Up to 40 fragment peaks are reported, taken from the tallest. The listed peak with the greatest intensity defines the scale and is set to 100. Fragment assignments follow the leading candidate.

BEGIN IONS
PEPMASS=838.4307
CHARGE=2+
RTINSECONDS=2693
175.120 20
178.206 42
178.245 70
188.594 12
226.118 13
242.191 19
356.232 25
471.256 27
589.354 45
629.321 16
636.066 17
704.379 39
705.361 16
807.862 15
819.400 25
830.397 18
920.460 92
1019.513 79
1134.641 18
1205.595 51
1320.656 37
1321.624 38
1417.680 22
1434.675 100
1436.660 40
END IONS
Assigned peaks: 175.120 = y1 +R | 589.354 = y5 | 704.379 = y6 +D | 819.400 = y7 +D | 920.460 = y8 +T | 1019.513 = y9 +V | 1205.595 = y10 +W | 1434.675 = y12 +ND | 242.191 = b2 +LK | 356.232 = b3 +N | 471.256 = b4 +D
ID: LKNDWVTDDMILGR [0.99]
Modified residues: none | Mass error: +4.1 ppm | Share of listed intensity explained: 58%

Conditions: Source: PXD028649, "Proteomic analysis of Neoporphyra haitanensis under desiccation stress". This sample is of Pyropia haitanensis origin. Conditions of this sample: material: thalli; treatment: desiccation to 5% relative water content. enzyme=trypsin. Acquisition details: instrument Orbitrap Fusion Lumos, fragmentation HCD.